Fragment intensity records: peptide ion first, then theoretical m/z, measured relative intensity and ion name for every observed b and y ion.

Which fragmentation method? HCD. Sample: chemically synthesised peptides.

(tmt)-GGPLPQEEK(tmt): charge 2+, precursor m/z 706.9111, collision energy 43
287.192:0.480 <b1>
344.213:1.000 <b2>
376.276:0.610 <y1>
430.240:0.050 <y5++>
441.266:0.380 <b3>
505.318:0.360 <y2>
554.350:0.780 <b4>
634.361:0.270 <y3>
651.403:0.020 <b5>
762.419:0.080 <y4>
779.461:0.120 <b6>
859.472:0.710 <y5>
908.504:0.070 <b7>
972.556:0.030 <y6>
1037.547:0.040 <b8>
1069.609:0.030 <y7>
1126.631:0.030 <y8>

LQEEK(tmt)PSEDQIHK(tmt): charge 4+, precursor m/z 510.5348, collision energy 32
242.150:0.310 <b2>
257.171:0.270 <y2++>
313.713:0.070 <y3++>
371.193:0.030 <b3>
376.276:0.290 <y1>
377.742:0.030 <y4++>
394.882:0.070 <y8+++>
429.250:0.040 <b5++>
435.256:0.060 <y5++>
499.777:0.050 <y6++>
513.335:0.580 <y2>
513.968:0.190 <y9+++>
543.293:0.110 <y7++>
556.982:0.200 <y10+++>
591.819:0.870 <y8++>
599.996:1.000 <y11+++>
626.419:0.100 <y3>
642.683:0.100 <y12+++>
754.477:0.030 <y4>
869.504:0.030 <y5>
1285.647:0.040 <b9>

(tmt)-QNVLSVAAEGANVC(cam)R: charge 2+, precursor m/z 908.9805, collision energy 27
175.119:0.470 <y1>
358.229:0.750 <b1>
472.272:0.470 <b2>
548.261:0.110 <y4>
571.340:0.960 <b3>
676.320:0.830 <y6>
684.424:1.000 <b4>
771.456:0.560 <b5>
805.362:0.270 <y7>
870.525:0.600 <b6>
941.562:0.390 <b7>
947.436:0.790 <y9>
1012.599:0.290 <b8>
1046.505:0.310 <y10>
1133.537:0.660 <y11>
1141.641:0.600 <b9>
1246.621:0.550 <y12>
1345.689:0.120 <y13>
1459.732:0.320 <y14>

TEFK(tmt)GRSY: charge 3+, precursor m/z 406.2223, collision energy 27
182.081:0.020 <y1>
231.098:0.100 <b2>
420.250:0.160 <y5++>
482.236:0.090 <y4>
493.785:1.000 <y6++>
558.306:0.230 <y7++>

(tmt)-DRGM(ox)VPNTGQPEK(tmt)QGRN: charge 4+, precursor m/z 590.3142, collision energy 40
133.061:0.078 <y1>
251.153:0.235 <b2++>
279.664:0.118 <b3++>
289.162:0.020 <y2>
345.197:0.216 <b1>
346.183:0.118 <y3>
353.181:0.157 <b4++>
402.715:0.157 <b5++>
416.254:0.373 <y5++>
451.242:0.078 <b6++>
474.242:0.157 <y4>
508.263:0.216 <b7++>
518.944:0.137 <y12+++>
529.301:1.000 <y7++>
558.787:0.157 <b8++>
587.298:0.314 <b9++>
593.331:0.137 <y8++>
621.841:0.608 <y9++>
651.327:0.274 <b10++>
672.365:0.471 <y10++>
690.698:0.059 <b15+++>
699.854:0.137 <b11++>
705.355:0.078 <b4>
729.387:0.451 <y11++>
777.913:0.843 <y12++>
804.424:0.059 <b5>
827.447:0.118 <y13++>
901.476:0.098 <b6>
1057.595:0.177 <y7>

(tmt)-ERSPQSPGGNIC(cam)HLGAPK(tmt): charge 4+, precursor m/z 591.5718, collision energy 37
237.168:0.040 <y2++>
258.161:0.020 <b2++>
350.203:0.010 <b4++>
359.213:0.010 <b1>
376.276:0.190 <y1>
414.232:0.040 <b5++>
426.269:0.040 <y6++>
451.582:0.020 <y11+++>
457.748:0.050 <b6++>
473.328:0.850 <y2>
506.275:0.020 <b7++>
534.785:0.030 <b8++>
544.366:0.110 <y3>
550.605:0.140 <b13+++>
563.296:0.120 <b9++>
588.300:0.040 <b14+++>
601.387:0.770 <y4>
607.307:0.160 <b15+++>
620.318:1.000 <b10++>
630.986:0.030 <b16+++>
648.358:0.020 <y10++>
676.860:0.530 <b11++>
714.471:0.250 <y5>
725.395:0.040 <y12++>
756.875:0.770 <b12++>
825.404:0.050 <b13++>
827.457:0.020 <b5>
851.530:0.050 <y6>
914.489:0.040 <b6>
1239.628:0.050 <b10>

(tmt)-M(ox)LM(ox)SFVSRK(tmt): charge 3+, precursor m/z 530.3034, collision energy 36
266.692:0.286 <y2++>
359.742:0.143 <y4++>
376.276:1.000 <y1>
377.206:0.286 <b1>
433.276:0.714 <y5++>
476.793:0.571 <y6++>
490.290:0.428 <b2>
550.310:0.143 <y7++>
606.852:0.286 <y8++>
724.357:0.286 <b4>

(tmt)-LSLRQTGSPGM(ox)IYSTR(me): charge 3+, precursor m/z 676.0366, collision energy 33
189.135:1.000 <y1>
290.182:0.110 <y2>
343.254:0.220 <b1>
350.239:0.610 <b4++>
377.214:0.090 <y3>
414.269:0.160 <b5++>
430.286:0.090 <b2>
464.793:0.120 <b6++>
477.739:0.550 <y8++>
493.303:0.150 <b7++>
536.819:0.540 <b8++>
540.278:0.310 <y4>
543.370:0.170 <b3>
613.856:0.450 <b10++>
653.362:0.310 <y5>
687.374:0.770 <b11++>
743.916:0.420 <b12++>
800.397:0.080 <y6>
825.448:0.230 <b13++>
842.428:0.230 <y15++>
857.419:0.130 <y7>
868.964:0.220 <b14++>
919.488:0.180 <b15++>
954.471:0.260 <y8>
1072.631:0.100 <b8>

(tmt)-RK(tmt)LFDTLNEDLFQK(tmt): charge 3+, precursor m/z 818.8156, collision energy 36
376.276:0.735 <y1>
386.271:0.059 <b1>
502.344:0.059 <b4++>
504.334:0.323 <y2>
559.858:1.000 <b5++>
610.382:0.088 <b6++>
651.403:0.323 <y3>
666.924:0.088 <b7++>
723.945:0.147 <b8++>
764.487:0.323 <y4>
788.467:0.177 <b9++>
845.980:0.735 <b10++>
879.514:0.147 <y5>
902.522:0.147 <b11++>
1118.709:0.059 <b5>
1122.599:0.059 <y7>
1336.731:0.088 <y9>

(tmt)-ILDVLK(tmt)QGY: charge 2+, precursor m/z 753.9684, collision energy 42
182.081:0.010 <y1>
343.254:0.370 <b1>
456.338:0.140 <b2>
570.891:0.120 <b6++>
571.365:1.000 <b3>
634.921:0.050 <b7++>
663.431:0.030 <b8++>
670.434:0.330 <b4>
724.419:0.210 <y4>
783.518:0.210 <b5>
837.503:0.120 <y5>
936.572:0.130 <y6>
1051.599:0.080 <y7>
1164.683:0.100 <y8>

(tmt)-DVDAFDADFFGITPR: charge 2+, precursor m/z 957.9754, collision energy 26
175.119:0.030 <y1>
272.172:0.130 <y2>
345.197:0.270 <b1>
373.219:0.140 <y3>
444.266:0.190 <b2>
486.303:0.020 <y4>
543.325:0.070 <y5>
559.292:1.000 <b3>
630.330:0.150 <b4>
690.393:0.040 <y6>
777.398:0.110 <b5>
837.462:0.690 <y7>
892.425:0.580 <b6>
952.489:0.050 <y8>
963.462:0.050 <b7>
1023.526:0.440 <y9>
1078.489:0.420 <b8>
1138.553:0.070 <y10>
1225.557:0.030 <b9>
1356.658:0.180 <y12>
1471.685:0.030 <y13>
1542.731:0.020 <b12>
1570.754:0.020 <y14>

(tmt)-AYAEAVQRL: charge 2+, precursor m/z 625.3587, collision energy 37
132.102:0.050 <y1>
288.203:0.110 <y2>
301.207:0.590 <b1>
416.262:0.080 <y3>
464.271:0.280 <b2>
515.330:0.060 <y4>
535.308:0.280 <b3>
559.811:0.340 <b8++>
586.367:0.440 <y5>
664.350:0.810 <b4>
715.410:0.100 <y6>
735.387:1.000 <b5>
786.447:0.190 <y7>
834.456:0.460 <b6>
949.510:0.280 <y8>
962.514:0.140 <b7>

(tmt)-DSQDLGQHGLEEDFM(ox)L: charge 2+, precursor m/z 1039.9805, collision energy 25
279.137:0.100 <y2>
345.197:0.150 <b1>
426.206:0.100 <y3>
555.773:0.050 <b8++>
584.283:0.100 <b9++>
640.825:0.150 <b10++>
675.315:0.400 <b4>
705.347:0.250 <b11++>
769.868:0.400 <b12++>
788.399:0.150 <b5>
827.381:1.000 <b13++>
845.420:0.100 <b6>
900.916:0.750 <b14++>
969.423:0.100 <y8>
973.479:0.300 <b7>
974.433:0.750 <b15++>
1106.482:0.150 <y9>
1110.538:0.300 <b8>
1167.559:0.050 <b9>
1280.643:0.100 <b10>
1291.562:0.050 <y11>
1404.646:0.100 <y12>
1409.686:0.050 <b11>